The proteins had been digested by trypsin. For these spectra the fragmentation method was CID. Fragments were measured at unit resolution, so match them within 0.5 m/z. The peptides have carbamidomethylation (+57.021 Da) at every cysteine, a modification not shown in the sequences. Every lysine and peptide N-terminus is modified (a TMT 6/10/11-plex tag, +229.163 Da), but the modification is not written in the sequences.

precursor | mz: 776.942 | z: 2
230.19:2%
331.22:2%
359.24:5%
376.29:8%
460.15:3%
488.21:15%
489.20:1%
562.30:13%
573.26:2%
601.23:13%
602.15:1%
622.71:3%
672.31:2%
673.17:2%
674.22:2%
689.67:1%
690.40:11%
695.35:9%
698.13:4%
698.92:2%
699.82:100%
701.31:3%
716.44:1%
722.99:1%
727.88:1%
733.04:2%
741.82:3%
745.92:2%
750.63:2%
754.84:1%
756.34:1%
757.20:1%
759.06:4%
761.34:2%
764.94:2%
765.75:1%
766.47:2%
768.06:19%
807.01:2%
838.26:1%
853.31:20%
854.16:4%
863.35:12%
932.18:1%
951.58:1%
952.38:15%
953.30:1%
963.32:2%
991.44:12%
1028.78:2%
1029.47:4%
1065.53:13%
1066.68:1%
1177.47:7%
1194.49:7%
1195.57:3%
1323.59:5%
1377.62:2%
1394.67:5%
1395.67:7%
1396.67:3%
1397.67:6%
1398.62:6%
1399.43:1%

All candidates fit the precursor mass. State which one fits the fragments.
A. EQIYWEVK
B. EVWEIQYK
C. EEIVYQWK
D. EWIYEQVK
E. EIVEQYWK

C, that is, EEIVYQWK. A count of matched b and y ions gives 6 for A, 4 for B, 13 for C, 4 for D and 7 for E.

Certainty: 0.99
Ions assigned: 376.29 = y1, 460.15 = a2, 488.21 = b2, 489.20 = b2 isotope, 562.30 = y2, 573.26 = a3, 601.23 = b3, 602.15 = b3 isotope, 690.40 = y3, 768.06 = precursor-H2O++, 853.31 = y4, 854.16 = y4 isotope, 863.35 = b5, 952.38 = y5, 953.30 = y5 isotope, 991.44 = b6, 1065.53 = y6, 1066.68 = y6 isotope, 1177.47 = b7, 1194.49 = y7, 1195.57 = y7 isotope